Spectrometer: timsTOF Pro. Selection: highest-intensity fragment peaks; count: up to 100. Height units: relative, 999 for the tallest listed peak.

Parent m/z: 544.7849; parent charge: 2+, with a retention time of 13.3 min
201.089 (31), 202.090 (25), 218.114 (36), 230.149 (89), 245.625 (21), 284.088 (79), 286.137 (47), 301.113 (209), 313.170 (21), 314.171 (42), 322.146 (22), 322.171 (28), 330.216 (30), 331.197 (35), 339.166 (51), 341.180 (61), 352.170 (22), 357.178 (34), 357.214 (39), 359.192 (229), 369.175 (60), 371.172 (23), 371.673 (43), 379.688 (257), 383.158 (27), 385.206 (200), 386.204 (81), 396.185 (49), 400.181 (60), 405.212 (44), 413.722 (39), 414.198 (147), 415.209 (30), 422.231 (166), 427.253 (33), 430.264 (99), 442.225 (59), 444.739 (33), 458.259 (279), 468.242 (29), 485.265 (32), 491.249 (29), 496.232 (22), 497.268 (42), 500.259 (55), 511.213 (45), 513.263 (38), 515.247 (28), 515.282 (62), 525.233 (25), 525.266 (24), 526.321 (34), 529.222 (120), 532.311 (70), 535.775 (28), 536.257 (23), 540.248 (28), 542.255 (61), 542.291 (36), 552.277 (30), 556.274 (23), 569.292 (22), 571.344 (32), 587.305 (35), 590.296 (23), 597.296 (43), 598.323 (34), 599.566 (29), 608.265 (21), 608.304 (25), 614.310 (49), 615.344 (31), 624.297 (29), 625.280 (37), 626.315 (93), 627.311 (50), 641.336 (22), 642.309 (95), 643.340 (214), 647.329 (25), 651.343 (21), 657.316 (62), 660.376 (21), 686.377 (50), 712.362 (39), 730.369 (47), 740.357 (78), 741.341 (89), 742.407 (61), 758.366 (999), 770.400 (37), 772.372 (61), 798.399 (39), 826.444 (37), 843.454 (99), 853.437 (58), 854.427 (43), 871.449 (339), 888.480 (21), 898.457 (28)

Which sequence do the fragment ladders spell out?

Precursor record: m/z 544.7849 | charge 2+ | neutral mass 1087.555 Da.

y ions, from the C-terminus, starting at water plus a proton (19.018):
y2 218.114: +199.096 = possibly A + Q
y3 331.197: +113.083 = L/I
y(n) 730.369: +399.172 = residues not identified by this step
Last y ion to whole peptide (MH+): 358.19 = residues not identified by this step

With a proton (1.007) as the starting point, the b ladder from the N-terminus reads:
b2 230.149: +229.142 = possibly K + T
b3 359.192: +129.043 = E
b4 458.259: +99.067 = V
b5 515.282: +57.023 = G
b6 643.340: +128.058 = Q
b7 758.366: +115.026 = D
b8 871.449: +113.083 = L/I
Delta (MH+ - H2O - last b): 199.10 = possibly A + Q

That gives [gap 229.142]EVGQDL[gap 199.096]; these steps do not settle the rest. L stands for leucine or isoleucine, which have the same mass.

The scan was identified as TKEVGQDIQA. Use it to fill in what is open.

The gap of 229.142 is TK, calculated 229.143.
The gap of 199.096 is QA, calculated 199.096.
Total: 1087.551 Da calculated, 1087.555 Da from the precursor.

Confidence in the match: confident, 99%
Peak annotations: y2-NH3 at 201.089; y2 at 218.114; b2 at 230.149; internal EVG at 286.137; internal GQD at 301.113; b6-H2O++ at 313.170; y3-NH3 at 314.171; b6++ at 322.171; y3 at 331.197; b3-H2O at 341.180; internal QDI at 357.178; internal KEV at 357.214; b3 at 359.192; b7-NH3++ at 371.172; b7++ at 379.688; internal VGQD at 400.181; internal EVGQ at 414.198; a4 at 430.264; b4 at 458.259; b9-H2O++ at 491.249; b5-H2O at 497.268; b9++ at 500.259; b5 at 515.282; prec-H2O++ at 535.775; y5-H2O at 556.274; a6 at 615.344; b6-NH3 at 626.315; b6 at 643.340; y7-H2O at 712.362; y7 at 730.369; b7-H2O at 740.357; b7-NH3 at 741.341; b7 at 758.366; a8 at 843.454; b8-H2O at 853.437; b8-NH3 at 854.427; b8 at 871.449